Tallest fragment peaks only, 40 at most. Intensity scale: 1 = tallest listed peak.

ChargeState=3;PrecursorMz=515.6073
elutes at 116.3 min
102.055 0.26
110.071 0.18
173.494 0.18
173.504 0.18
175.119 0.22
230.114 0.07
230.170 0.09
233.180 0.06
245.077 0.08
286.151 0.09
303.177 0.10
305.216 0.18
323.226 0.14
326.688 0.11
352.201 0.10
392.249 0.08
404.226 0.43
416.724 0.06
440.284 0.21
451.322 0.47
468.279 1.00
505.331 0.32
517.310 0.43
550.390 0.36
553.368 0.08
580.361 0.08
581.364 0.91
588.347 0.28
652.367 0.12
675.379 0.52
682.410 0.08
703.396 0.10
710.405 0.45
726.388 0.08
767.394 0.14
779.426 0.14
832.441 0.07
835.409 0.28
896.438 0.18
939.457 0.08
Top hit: [TMTpro]-YLEC[Carbamidomethyl]SALTQR (confident, 99%)
Mods: a TMTpro tag on the N-terminus and carbamidomethylation on C4
Molecular formula: C60[13C]7H110N16[15N]2O21S
Calculated mass: 1543.7989 Da
Error: +0.7 ppm
Matched intensity: 63%
Neutral mass: 1543.800 Da
Peak annotations: 468.279 (b1); 581.364 (b2); 675.379 (y6); 710.405 (b3); 517.310 (y4); 404.226 (y3); 835.409 (y7); 588.347 (y5); 102.055 (imm. E); 175.119 (y1); 440.284 (a1); 305.216 (tag ion); 303.177 (y2); 286.151 (y2-NH3); 939.457 (b5-H2O); 553.368 (a2); 682.410 (a3); 230.114 (internal TQ)

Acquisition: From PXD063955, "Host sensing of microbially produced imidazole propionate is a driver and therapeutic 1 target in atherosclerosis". In terms of species, the sample is from Mus musculus. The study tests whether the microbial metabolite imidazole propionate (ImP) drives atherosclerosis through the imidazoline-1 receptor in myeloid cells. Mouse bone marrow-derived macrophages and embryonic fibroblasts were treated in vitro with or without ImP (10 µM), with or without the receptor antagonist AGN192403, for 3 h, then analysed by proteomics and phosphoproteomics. Cleaved with trypsin. Fragmentation: HCD; instrument: Orbitrap Fusion.